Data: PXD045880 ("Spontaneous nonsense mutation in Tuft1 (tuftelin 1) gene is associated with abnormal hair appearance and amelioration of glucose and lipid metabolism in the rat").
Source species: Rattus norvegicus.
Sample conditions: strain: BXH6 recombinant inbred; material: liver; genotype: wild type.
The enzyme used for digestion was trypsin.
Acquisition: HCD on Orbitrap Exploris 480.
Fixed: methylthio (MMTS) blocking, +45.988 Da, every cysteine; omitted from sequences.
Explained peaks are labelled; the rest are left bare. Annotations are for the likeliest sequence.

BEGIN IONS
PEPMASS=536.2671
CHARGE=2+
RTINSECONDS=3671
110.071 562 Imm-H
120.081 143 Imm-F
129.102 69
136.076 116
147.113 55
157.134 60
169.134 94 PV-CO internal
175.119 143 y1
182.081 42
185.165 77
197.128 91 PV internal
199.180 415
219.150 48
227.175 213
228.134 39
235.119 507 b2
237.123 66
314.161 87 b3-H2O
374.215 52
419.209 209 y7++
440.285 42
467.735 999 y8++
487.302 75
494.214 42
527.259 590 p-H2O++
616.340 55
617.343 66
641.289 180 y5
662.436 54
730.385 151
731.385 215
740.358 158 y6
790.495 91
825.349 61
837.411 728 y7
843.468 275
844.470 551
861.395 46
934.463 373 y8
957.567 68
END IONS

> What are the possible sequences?
1) HPPVFGLCR, probability 0.99
Likely co-fragmented peptide: IILNELAQR, 2+, precursor 535.32. Ions: b2 227.175, y3 374.215, y4 487.302, y5 616.340, y6 730.385, y7 843.468